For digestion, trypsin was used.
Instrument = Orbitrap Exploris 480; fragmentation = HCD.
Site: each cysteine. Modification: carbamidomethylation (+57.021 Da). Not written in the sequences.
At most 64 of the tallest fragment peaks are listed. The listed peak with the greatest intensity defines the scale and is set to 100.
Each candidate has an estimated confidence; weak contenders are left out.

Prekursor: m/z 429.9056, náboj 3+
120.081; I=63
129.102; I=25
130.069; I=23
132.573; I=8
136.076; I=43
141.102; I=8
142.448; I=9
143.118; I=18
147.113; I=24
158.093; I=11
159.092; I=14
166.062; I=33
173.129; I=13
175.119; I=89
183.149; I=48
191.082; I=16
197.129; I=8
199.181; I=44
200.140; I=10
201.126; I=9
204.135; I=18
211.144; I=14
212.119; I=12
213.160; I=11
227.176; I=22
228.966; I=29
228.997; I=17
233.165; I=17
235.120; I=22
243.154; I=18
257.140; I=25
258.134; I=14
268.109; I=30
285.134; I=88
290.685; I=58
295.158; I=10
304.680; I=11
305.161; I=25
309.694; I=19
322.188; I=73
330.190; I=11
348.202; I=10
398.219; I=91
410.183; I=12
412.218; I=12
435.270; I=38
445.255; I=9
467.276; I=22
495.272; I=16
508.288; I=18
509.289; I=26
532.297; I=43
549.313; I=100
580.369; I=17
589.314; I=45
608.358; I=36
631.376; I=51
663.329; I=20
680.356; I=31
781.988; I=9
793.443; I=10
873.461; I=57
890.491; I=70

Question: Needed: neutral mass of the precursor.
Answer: 1286.695 Da, from (m/z − 1.00728) × 3.

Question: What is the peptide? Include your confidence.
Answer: LFHPIMNLFR (near certain, 99%)

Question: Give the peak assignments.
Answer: immonium F = 120.08, y1-NH3 = 158.09, y1 = 175.12, int PI-CO = 183.15, int PI = 211.14, a2 = 233.17, int HP = 235.12, b2-H2O = 243.15, int FH-CO = 257.14, int FH = 285.13, b5^2+ = 304.68, y2-NH3 = 305.16, y2 = 322.19, int HPI = 348.20, b3 = 398.22, y3 = 435.27, a4 = 467.28, b4 = 495.27, y4-NH3 = 532.30, y4 = 549.31, b5 = 608.36, y5-NH3 = 663.33, y5 = 680.36, y6 = 793.44, y7-NH3 = 873.46, y7 = 890.49

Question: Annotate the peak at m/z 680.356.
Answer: The peak at m/z 680.356 is assigned to y5, which represents the last 5 residues (MNLFR), charge 1+.

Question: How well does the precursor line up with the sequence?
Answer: The m/z should be 429.9059 in theory, so the error is -0.6 ppm.

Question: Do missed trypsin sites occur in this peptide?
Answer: It has none.

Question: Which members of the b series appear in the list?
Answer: b3, b4 and b5.